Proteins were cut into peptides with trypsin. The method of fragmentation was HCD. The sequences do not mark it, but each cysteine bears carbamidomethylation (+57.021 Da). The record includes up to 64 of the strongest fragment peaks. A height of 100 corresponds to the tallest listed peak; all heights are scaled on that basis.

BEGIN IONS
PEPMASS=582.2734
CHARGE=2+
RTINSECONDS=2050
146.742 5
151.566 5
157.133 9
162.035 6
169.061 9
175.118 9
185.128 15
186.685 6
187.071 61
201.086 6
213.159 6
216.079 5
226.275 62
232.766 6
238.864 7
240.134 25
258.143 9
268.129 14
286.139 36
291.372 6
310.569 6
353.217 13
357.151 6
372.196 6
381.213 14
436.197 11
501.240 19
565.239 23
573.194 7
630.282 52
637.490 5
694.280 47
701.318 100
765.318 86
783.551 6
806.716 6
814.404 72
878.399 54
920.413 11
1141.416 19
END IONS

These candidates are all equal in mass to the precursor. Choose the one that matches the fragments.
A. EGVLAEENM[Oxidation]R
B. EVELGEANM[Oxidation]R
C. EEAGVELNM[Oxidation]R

Selected: A, EGVLAEENM[Oxidation]R. Totals of matched b and y ions: 8 for A, 2 for B and 2 for C.

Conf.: near certain, 99%
Explained peaks:
157.13  LA-CO internal
169.06  b2-H2O
175.12  y1
185.13  LA internal
187.07  b2
201.09  AE internal
213.16  VL internal
258.14  a3
268.13  b3-H2O
286.14  b3
372.20  y3-CH4SO
381.21  b4-H2O
436.20  y3
501.24  y4-CH4SO
565.24  y4
630.28  y5-CH4SO
694.28  y5
701.32  y6-CH4SO
765.32  y6
814.40  y7-CH4SO
878.40  y7